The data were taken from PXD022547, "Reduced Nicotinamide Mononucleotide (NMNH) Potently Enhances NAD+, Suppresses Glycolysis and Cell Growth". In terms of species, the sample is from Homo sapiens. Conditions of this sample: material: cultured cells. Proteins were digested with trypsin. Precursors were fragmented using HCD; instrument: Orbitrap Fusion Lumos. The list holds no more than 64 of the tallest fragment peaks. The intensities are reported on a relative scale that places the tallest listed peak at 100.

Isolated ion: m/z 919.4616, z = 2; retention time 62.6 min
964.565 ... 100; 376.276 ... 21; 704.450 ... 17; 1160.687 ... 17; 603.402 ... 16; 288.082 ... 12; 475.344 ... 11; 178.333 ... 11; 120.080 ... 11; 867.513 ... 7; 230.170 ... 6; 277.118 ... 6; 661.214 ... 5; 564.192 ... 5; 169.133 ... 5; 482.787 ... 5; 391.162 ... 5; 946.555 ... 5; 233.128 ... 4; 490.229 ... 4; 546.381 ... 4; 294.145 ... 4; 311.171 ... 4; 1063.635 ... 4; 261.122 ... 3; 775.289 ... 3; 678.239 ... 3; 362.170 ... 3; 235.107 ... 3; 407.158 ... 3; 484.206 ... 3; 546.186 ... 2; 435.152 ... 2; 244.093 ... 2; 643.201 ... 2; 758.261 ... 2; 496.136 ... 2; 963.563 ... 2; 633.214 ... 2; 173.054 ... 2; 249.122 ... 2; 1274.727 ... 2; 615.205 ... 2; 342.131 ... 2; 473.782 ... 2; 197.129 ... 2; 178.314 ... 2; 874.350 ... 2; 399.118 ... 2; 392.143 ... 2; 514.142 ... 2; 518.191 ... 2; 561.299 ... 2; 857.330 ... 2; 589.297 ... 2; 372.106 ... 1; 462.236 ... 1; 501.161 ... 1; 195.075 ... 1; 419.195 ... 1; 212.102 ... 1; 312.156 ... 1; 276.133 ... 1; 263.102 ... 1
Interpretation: DGDFENPVPYTGAVK[TMT6plex] (secure, 99%)
Modifications: a TMT 6/10/11-plex tag on K15 | Elemental formula: C80[13C]4H125N18[15N]O27 | Backbone bonds with an ion: 13 of 14 | Organism: Homo sapiens | Measured neutral mass: 1836.909 Da | Order not shown by the fragments: D1-G2
Peak annotations:
964.565 ... 100 y7; 376.276 ... 21 y1; 704.450 ... 17 y5; 1160.687 ... 17 y9; 603.402 ... 16 y4; 288.082 ... 12 b3; 475.344 ... 11 y2; 178.333 ... 11 ?; 120.080 ... 11 immonium F; 867.513 ... 7 y6; 230.170 ... 6 whole tag; 277.118 ... 6 int(FE); 661.214 ... 5 b6-NH3; 564.192 ... 5 b5; 169.133 ... 5 int(PV-CO); 482.787 ... 5 y7²⁺; 391.162 ... 5 int(FEN); 946.555 ... 5 y7-H2O; 233.128 ... 4 int(PY-CO); 490.229 ... 4 int(PYTGA); 546.381 ... 4 y3; 294.145 ... 4 ?; 311.171 ... 4 int(NPV); 1063.635 ... 4 y8; 261.122 ... 3 int(PY); 775.289 ... 3 b7; 678.239 ... 3 b6; 362.170 ... 3 int(PYT); 235.107 ... 3 int(DF-CO); 407.158 ... 3 a4; 484.206 ... 3 ?; 546.186 ... 2 b5-H2O; 435.152 ... 2 b4; 244.093 ... 2 int(EN); 643.201 ... 2 ?; 758.261 ... 2 b7-NH3; 496.136 ... 2 ?; 963.563 ... 2 ?; 633.214 ... 2 ?; 173.054 ... 2 b2; 249.122 ... 2 int(FE-CO); 1274.727 ... 2 y10; 615.205 ... 2 ?; 342.131 ... 2 ?; 473.782 ... 2 y7-H2O²⁺; 197.129 ... 2 int(PV); 178.314 ... 2 ?; 874.350 ... 2 b8; 399.118 ... 2 ?; 392.143 ... 2 int(DFE); 514.142 ... 2 ?; 518.191 ... 2 ?; 561.299 ... 2 ?; 857.330 ... 2 b8-NH3; 589.297 ... 2 int(PYTGAV); 372.106 ... 1 ?; 462.236 ... 1 ?; 501.161 ... 1 ?; 195.075 ... 1 ?; 419.195 ... 1 int(PYTG); 212.102 ... 1 int(NP); 312.156 ... 1 ?; 276.133 ... 1 ?; 263.102 ... 1 int(DF)